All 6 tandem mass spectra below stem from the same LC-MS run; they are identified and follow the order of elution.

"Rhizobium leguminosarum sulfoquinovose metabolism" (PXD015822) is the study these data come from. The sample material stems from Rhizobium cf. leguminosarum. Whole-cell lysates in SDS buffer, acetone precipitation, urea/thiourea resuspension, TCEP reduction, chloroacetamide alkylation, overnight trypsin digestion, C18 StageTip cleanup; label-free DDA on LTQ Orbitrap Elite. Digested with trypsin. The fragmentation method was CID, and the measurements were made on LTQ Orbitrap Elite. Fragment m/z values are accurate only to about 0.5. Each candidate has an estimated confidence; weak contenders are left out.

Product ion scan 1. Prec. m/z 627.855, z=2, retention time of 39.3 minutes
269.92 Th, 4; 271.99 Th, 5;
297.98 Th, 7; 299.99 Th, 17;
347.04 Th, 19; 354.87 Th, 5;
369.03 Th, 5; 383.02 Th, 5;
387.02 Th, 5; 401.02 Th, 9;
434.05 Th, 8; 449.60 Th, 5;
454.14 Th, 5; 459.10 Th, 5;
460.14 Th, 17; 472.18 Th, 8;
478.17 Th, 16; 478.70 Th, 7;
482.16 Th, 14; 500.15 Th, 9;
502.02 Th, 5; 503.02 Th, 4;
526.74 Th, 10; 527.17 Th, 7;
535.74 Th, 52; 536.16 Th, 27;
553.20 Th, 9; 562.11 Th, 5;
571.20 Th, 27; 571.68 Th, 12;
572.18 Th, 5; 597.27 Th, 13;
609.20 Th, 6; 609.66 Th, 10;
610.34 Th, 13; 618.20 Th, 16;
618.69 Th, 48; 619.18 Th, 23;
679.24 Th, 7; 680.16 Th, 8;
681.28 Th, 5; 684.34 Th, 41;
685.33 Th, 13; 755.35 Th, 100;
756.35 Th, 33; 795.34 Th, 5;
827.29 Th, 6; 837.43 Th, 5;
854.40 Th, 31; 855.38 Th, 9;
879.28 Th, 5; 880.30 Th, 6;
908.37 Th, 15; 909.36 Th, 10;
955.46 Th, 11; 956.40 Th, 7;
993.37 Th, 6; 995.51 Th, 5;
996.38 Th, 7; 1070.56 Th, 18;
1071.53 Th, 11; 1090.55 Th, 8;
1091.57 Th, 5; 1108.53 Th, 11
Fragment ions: 271.99 -> a3, 299.99 -> b3, 347.04 -> y3, 383.02 -> b4-H2O, 401.02 -> b4, 460.14 -> y4, 472.18 -> a5, 478.17 -> y9++, 482.16 -> b5-H2O, 500.15 -> b5, 526.74 -> y10-H2O++, 535.74 -> y10++, 553.20 -> b6-H2O, 571.20 -> b6, 571.68 -> y11++, 597.27 -> y5, 618.69 -> precursor-H2O++, 684.34 -> y6, 685.33 -> y6 13C, 755.35 -> y7, 756.35 -> y7 13C, 795.34 -> b8, 837.43 -> y8-NH3, 854.40 -> y8, 855.38 -> y8 13C, 908.37 -> b9, 909.36 -> b9 13C, 955.46 -> y9, 956.40 -> y9 13C, 995.51 -> b10, 1070.56 -> y10, 1071.53 -> y10 13C, 1090.55 -> b11-H2O, 1091.57 -> b11-H2O 13C, 1108.53 -> b11
Likeliest peptide: LADTVASHLSIK
Probability: 0.99
Matched intensity: 74% | Bonds covered: 11 of 11

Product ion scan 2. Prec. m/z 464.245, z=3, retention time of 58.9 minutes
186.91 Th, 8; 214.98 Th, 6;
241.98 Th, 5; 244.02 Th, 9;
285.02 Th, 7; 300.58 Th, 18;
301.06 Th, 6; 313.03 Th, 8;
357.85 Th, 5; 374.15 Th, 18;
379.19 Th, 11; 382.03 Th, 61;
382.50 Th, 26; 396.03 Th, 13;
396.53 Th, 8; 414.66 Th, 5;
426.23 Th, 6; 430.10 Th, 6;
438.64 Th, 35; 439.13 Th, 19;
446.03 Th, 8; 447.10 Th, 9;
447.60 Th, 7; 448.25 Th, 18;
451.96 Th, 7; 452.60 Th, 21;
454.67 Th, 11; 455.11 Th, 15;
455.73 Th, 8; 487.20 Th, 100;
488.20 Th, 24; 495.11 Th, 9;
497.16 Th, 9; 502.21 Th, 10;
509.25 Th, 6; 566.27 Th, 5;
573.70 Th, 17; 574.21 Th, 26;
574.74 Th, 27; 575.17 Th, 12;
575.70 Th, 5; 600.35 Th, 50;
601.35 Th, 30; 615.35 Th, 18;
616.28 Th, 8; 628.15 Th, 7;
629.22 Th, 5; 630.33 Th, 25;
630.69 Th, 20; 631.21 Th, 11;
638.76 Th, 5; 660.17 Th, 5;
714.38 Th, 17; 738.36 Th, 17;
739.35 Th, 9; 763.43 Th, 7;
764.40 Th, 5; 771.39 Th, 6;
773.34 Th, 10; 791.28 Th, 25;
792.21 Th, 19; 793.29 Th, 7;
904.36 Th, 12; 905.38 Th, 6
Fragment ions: 300.58 -> y5++, 374.15 -> y3, 382.03 -> y6++ or b3, 396.03 -> b6++, 447.60 -> y7++, 452.60 -> b7++, 487.20 -> y4, 488.20 -> y4 13C, 497.16 -> b4, 509.25 -> b8++, 574.21 -> y9++, 600.35 -> y5, 628.15 -> b5, 630.33 -> y10++, 763.43 -> y6, 791.28 -> b6, 904.36 -> b7, 905.38 -> b7 13C
Likeliest peptide: MIHDMYLLQVK
Probability: 0.99
Matched intensity: 45% | Bonds covered: 7 of 10

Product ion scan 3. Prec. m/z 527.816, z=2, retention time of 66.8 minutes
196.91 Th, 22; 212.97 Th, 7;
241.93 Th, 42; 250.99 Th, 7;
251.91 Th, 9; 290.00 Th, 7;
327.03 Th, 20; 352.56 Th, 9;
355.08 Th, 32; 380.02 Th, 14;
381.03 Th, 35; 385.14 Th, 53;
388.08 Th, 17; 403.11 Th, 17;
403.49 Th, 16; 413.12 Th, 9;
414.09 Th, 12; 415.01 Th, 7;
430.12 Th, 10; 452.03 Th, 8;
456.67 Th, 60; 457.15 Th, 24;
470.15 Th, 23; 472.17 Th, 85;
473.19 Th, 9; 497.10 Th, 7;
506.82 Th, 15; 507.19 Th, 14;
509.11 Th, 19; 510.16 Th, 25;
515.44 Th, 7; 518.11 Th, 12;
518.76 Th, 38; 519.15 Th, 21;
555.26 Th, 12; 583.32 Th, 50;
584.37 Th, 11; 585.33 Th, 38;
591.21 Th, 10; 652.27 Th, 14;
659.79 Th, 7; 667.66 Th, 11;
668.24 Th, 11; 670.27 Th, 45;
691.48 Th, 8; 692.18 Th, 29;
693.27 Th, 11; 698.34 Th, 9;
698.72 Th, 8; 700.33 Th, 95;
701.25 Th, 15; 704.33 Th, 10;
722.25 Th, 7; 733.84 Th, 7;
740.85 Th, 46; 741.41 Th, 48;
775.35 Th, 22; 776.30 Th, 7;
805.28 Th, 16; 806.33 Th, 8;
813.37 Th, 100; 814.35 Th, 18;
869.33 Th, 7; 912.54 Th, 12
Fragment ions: 241.93 -> b3, 355.08 -> b4, 385.14 -> y3, 452.03 -> b5-H2O, 456.67 -> y8++, 470.15 -> b5, 472.17 -> y4, 473.19 -> y4 13C, 518.76 -> precursor-H2O++, 555.26 -> a6, 583.32 -> b6, 584.37 -> b6 13C, 585.33 -> y5, 652.27 -> b7-H2O, 670.27 -> b7, 700.33 -> y6, 701.25 -> y6 13C, 813.37 -> y7, 814.35 -> y7 13C, 912.54 -> y8
Likeliest peptide: AAVIDLSPLR
Probability: 0.99
Matched intensity: 54% | Bonds covered: 6 of 9

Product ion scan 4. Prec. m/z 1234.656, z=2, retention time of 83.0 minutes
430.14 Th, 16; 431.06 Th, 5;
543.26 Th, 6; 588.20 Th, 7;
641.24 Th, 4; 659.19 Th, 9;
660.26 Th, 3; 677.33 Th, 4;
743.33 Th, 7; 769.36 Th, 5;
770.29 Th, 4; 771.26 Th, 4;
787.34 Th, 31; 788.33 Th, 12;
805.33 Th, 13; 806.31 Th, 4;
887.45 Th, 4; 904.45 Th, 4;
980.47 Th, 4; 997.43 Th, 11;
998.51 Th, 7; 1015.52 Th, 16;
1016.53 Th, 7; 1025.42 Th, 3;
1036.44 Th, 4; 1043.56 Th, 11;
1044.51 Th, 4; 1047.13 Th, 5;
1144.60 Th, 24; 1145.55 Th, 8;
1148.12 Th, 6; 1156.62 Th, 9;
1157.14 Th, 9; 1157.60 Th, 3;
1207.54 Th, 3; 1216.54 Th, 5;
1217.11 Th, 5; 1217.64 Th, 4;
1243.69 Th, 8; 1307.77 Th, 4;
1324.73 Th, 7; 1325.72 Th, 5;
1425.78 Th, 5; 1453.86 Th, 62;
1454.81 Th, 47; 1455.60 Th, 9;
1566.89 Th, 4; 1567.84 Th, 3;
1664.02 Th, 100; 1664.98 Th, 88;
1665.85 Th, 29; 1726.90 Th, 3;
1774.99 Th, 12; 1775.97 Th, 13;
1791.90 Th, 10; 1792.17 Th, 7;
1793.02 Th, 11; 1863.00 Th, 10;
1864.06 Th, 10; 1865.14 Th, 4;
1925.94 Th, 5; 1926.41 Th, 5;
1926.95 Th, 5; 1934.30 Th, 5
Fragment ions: 430.14 -> y4, 431.06 -> y4 13C, 543.26 -> y5, 588.20 -> b7-H2O, 659.19 -> b8-H2O, 677.33 -> b8, 743.33 -> y7, 787.34 -> b9-H2O, 805.33 -> b9, 806.31 -> b9 13C, 887.45 -> y17-H2O++, 997.43 -> b11-H2O, 1015.52 -> b11, 1016.53 -> b11 13C, 1043.56 -> y10, 1044.51 -> y10 13C, 1144.60 -> y11, 1145.55 -> y11 13C, 1156.62 -> y23++, 1207.54 -> b13-H2O, 1243.69 -> y12, 1307.77 -> b14-NH3, 1324.73 -> b14, 1325.72 -> b14 13C, 1425.78 -> b15, 1453.86 -> y14, 1454.81 -> y14 13C, 1566.89 -> y15, 1567.84 -> y15 13C, 1664.02 -> y16, 1664.98 -> y16 13C, 1774.99 -> y17-NH3, 1775.97 -> y17-NH3 13C, 1791.90 -> y17, 1863.00 -> y18, 1864.06 -> y18 13C, 1925.94 -> b20
Likeliest peptide: GVGYGTAAQPLPIVTGQDAEIPSVK
Probability: 0.99
Matched intensity: 78% | Bonds covered: 12 of 24

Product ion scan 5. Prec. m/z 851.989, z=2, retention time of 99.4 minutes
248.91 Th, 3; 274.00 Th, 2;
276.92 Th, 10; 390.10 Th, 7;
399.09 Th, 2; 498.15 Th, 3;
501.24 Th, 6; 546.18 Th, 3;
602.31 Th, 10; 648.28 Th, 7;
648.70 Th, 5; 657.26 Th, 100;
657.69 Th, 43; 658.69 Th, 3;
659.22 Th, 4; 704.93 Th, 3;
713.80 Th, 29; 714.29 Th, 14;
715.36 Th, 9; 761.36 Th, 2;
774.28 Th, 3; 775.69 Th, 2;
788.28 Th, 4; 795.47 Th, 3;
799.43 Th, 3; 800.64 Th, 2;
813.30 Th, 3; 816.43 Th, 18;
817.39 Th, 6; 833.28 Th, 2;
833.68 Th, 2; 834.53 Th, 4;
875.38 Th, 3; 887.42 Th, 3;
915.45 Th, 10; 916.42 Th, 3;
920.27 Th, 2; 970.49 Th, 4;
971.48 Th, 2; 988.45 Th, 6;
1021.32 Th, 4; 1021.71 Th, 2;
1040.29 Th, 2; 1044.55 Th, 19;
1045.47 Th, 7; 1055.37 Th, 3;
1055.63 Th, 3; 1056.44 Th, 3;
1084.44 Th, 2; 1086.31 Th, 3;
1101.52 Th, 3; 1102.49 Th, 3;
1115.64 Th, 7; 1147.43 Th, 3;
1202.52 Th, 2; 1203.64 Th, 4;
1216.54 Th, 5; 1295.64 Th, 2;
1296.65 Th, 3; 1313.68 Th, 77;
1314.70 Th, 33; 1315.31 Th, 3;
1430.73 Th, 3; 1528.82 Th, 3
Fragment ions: 274.00 -> y2, 276.92 -> b2, 390.10 -> b3, 501.24 -> y4, 602.31 -> y5, 657.26 -> y12++, 659.22 -> b6, 713.80 -> y13++, 715.36 -> y6, 788.28 -> b7, 799.43 -> y7-NH3, 816.43 -> y7, 817.39 -> y7 13C, 887.42 -> b8, 915.45 -> y8, 916.42 -> y8 13C, 970.49 -> b9-H2O, 971.48 -> b9-H2O 13C, 988.45 -> b9, 1044.55 -> y9, 1045.47 -> y9 13C, 1101.52 -> b10, 1115.64 -> y10, 1202.52 -> b11, 1216.54 -> y11, 1295.64 -> y12-H2O, 1296.65 -> y12-NH3, 1313.68 -> y12, 1314.70 -> y12 13C, 1528.82 -> b14
Likeliest peptide: YLIPTAEVTLTNLVR
Probability: 0.99
Matched intensity: 72% | Bonds covered: 12 of 14

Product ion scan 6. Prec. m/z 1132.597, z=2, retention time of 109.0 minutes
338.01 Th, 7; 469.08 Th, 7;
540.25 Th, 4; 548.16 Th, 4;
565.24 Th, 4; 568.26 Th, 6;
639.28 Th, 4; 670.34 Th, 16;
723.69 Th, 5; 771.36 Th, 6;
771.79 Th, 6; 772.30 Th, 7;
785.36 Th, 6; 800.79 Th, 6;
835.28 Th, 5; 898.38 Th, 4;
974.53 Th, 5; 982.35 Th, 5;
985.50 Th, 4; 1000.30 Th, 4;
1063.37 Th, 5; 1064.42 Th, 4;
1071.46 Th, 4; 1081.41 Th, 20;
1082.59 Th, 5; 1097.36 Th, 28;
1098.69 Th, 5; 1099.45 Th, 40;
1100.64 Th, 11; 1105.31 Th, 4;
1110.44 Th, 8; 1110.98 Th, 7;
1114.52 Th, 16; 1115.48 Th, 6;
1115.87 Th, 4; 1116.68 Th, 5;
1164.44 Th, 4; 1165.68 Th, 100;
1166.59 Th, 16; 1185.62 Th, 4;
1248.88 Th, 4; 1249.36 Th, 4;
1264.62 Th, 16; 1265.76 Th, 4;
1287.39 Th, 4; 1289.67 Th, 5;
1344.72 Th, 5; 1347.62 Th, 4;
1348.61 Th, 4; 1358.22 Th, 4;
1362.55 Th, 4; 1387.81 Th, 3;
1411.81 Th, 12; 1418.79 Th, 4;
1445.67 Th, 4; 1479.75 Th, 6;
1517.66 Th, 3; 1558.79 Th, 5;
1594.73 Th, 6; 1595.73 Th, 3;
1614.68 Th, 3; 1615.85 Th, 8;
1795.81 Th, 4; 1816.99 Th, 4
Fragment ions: 670.34 -> y6, 785.36 -> y7, 835.28 -> b10-H2O, 898.38 -> y8, 982.35 -> b11-H2O, 1000.30 -> b11, 1071.46 -> a12, 1081.41 -> b12-H2O, 1082.59 -> b12-H2O 13C, 1097.36 -> y22++, 1099.45 -> b12, 1100.64 -> b12 13C, 1165.68 -> y11, 1166.59 -> y11 13C, 1264.62 -> y12, 1265.76 -> y12 13C, 1348.61 -> b15-H2O, 1411.81 -> y13, 1479.75 -> b16, 1558.79 -> y14, 1594.73 -> b17, 1595.73 -> b17 13C, 1615.85 -> y15, 1816.99 -> y18
Likeliest peptide: AYAAAGGSGFFVPGLIDPALIEK
Probability: 0.90
Matched intensity: 62% | Bonds covered: 10 of 22